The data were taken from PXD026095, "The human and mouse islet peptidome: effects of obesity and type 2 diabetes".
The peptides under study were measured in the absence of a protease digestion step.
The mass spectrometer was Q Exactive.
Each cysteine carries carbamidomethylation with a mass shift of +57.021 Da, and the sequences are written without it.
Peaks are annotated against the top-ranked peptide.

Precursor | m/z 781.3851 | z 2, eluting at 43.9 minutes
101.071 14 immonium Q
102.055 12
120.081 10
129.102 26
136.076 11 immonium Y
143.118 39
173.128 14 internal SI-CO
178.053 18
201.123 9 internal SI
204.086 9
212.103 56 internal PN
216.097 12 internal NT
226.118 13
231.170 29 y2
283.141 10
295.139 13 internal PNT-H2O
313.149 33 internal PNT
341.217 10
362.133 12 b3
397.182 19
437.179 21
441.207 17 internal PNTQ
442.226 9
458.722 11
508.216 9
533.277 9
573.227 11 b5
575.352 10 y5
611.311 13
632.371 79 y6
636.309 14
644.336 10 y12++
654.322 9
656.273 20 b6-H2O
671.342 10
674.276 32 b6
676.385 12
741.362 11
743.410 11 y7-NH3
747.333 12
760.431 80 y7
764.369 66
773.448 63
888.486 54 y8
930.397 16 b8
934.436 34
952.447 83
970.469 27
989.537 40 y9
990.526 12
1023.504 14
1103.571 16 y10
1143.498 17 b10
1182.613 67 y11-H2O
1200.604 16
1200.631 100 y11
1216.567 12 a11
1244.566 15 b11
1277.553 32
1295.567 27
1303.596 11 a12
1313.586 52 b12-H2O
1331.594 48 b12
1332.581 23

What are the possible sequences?
#1 [Gln->pyro-Glu]-QYSPNTQQGRTSIV (99%)

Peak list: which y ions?
y2, y5, y6, y7, y8, y9, y10, y11 and y12.

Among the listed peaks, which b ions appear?
b3, b5, b6, b8, b10, b11 and b12.

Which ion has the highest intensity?
m/z 1200.631 is due to y11, that is, the last 11 residues (PNTQQGRTSIV), charge 1+.

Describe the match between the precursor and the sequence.
Compared with the calculated m/z (781.3839), the error amounts to +1.5 ppm.